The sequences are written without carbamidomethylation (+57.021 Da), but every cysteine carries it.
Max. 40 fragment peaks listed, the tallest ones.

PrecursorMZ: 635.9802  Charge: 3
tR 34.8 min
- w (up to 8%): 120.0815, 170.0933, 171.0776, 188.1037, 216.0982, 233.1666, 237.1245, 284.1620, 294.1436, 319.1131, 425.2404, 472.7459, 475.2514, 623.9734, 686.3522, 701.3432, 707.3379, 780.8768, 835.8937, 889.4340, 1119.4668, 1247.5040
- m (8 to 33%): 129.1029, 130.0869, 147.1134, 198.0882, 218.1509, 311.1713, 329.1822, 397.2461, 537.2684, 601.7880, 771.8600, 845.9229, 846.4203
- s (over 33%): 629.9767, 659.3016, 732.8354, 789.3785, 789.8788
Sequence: QSIIFDEERSPEEQAK (near certain)
Elemental formula: C81H128N22O31 | Calculated mass: 1904.9116 Da | Precursor mass error: +3.8 ppm | Matched intensity: 89% | Observed mass: 1904.919 Da | Order not fixed by the main ion series: R9-S10, P11-E12, E13-Q14
Interpreted peaks: 147.1134: y1, 218.1509: y2, 475.2514: y4, 701.3432: y6, 472.7459: y8 2+, 537.2684: y9 2+, 601.7880: y10 2+, 659.3016: y11 2+, 732.8354: y12 2+, 789.3785: y13 2+, 845.9229: y14 2+, 889.4340: y15 2+, 216.0982: b2, 329.1822: b3, 129.1029: y1-H2O, 130.0869: y1-NH3, 198.0882: b2-H2O, 311.1713: b3-H2O, 425.2404: b4-NH3, 686.3522: b6-H2O, 707.3379: b12-H2O 2+, 771.8600: b13-H2O 2+, 835.8937: b14-H2O 2+, 188.1037: a2, 629.9767: parent-H2O 3+, 120.0815: immonium F, 789.8788: y13 2+ 13C, 846.4203: y14 2+ 13C

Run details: Species of origin: Homo sapiens. The method of fragmentation was HCD.